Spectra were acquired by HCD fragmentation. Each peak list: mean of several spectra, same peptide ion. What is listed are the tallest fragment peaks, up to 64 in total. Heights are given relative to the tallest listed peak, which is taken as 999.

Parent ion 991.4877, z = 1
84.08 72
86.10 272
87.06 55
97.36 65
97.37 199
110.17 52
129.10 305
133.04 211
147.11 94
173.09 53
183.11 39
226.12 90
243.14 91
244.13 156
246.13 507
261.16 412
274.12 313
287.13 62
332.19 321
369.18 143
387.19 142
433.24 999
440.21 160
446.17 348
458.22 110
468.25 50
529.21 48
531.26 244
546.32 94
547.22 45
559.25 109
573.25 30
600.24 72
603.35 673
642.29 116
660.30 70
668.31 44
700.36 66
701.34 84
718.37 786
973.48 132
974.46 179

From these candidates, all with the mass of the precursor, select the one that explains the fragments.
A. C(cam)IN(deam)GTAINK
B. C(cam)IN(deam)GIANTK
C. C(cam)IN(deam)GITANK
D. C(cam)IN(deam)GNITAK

(C)
Ion types: b and y; matched: 8 for A, 8 for B, 11 for C and 6 for D.

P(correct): 99%
Interpreted peaks: 147.11 y1+ | 261.16 y2+ | 332.19 y3+ | 433.24 y4+ | 546.32 y5+ | 603.35 y6+ | 718.37 y7+ | 274.12 b2+ | 446.17 b4+ | 559.25 b5+ | 660.30 b6+ | 129.10 y1-H2O+ | 243.14 y2-H2O+ | 700.36 y7-H2O+ | 701.34 y7-NH3+ | 642.29 b6-H2O+ | 133.04 a1+ | 246.13 a2+ | 531.26 a5+ | 973.48 precursor-H2O+ | 974.46 precursor-NH3+ | 173.09 TA internal | 287.13 TAN internal | 387.19 N(deam)GIT internal | 84.08 K-NH3 immonium | 86.10 L/I immonium | 87.06 N immonium